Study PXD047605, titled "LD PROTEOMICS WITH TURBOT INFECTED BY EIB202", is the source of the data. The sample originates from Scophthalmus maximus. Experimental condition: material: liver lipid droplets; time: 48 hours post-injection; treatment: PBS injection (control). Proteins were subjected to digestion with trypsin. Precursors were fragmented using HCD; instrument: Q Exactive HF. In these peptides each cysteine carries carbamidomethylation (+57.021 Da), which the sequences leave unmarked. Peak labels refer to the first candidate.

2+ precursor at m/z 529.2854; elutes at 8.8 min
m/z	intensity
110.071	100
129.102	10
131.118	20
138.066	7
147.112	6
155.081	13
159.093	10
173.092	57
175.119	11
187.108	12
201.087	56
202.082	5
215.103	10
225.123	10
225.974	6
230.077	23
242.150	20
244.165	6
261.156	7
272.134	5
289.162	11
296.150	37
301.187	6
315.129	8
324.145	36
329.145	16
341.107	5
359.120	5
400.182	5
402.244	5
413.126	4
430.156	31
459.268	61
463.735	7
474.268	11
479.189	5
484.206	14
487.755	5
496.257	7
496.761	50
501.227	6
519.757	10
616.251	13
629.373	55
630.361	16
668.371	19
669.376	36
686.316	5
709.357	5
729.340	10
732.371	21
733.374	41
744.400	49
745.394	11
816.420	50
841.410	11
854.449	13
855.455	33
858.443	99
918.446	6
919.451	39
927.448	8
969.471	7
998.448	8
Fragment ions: y1-H2O at 129.102, y1 at 147.112, b2-NH3 at 225.123, b2 at 242.150, y2 at 261.156, y10-H2O^2+ at 463.735, y5 at 474.268, y7 at 630.361, y8 at 745.394, y9 at 816.420, y10-NH3 at 927.448
Top hit: LQADGVGGVNK
Probability correct: 0.90
PTMs: none
Formula: C44H76N14O16
Calculated monoisotopic mass: 1056.5564 Da
Error: -0.1 ppm
Intensity explained: 12%
Backbone bonds with an ion: 6 of 10
Measured neutral mass: 1056.556 Da
Order not shown by the fragments: L1-Q2, G5-V6, G7-V9
Apparently also in the isolation window: AENDVAGLNR, charge 2, m/z 529.76; its peaks: y1 at 175.119, b2 at 201.087, y2 at 289.162, b3 at 315.129, y3 at 402.244, b4 at 430.156, y4 at 459.268, y6 at 629.373, y7 at 744.400, y8 at 858.443